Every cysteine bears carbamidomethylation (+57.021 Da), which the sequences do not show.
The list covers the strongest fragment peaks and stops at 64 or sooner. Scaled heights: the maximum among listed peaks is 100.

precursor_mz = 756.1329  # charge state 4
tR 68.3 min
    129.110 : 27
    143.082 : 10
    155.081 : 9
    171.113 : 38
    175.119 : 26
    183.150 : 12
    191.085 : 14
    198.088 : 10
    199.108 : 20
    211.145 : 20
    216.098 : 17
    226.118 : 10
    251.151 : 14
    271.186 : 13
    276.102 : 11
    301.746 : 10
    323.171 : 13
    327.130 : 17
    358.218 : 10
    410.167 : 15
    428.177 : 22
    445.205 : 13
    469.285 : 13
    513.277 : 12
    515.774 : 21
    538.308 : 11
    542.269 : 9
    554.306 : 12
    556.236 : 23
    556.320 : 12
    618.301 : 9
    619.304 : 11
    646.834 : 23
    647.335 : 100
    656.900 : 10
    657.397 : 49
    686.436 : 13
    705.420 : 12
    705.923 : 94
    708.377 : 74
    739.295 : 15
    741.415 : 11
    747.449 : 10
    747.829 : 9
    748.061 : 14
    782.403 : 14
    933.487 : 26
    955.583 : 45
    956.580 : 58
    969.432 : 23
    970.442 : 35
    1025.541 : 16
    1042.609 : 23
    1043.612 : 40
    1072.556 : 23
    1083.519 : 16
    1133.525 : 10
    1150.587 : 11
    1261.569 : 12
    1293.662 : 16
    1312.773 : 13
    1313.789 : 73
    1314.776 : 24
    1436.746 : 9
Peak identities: y1 (175.119), y5 (554.306), y7 (708.377), y9 (933.487), y10(2+) (515.774), y16(2+) (782.403), y21(2+) (1072.556), b4 (428.177), b5 (556.236), b4-H2O (410.167)
Matches:
* (pyro)-QTSQQPAGPPAQQRPPPQGGPPQPGPGPQR | 0.90
Molecular formula: C130H201N43O41
Precursor error: +2.0 ppm
Explained intensity: 18%
Cleavages seen: 9 of 29
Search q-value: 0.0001
Protein match: Synapsin-1 (SYN1, P17600)
Stretches of unproven order: Q1-Q4, P6-P9, P10-R14, P15-G20, P22-Q23, P24-G25, P26-Q29

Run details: Organism(s): Homo sapiens. Experimental condition: material: brain tissue, entorhinal cortex; clinical group: Alzheimer's disease (Braak stage III-IV); extract: NAS-d3 chemical acetylation, unenriched peptides (global proteome and acetylome). Enzyme: trypsin. MS2 spectra: HCD, acquired on Q Exactive HF.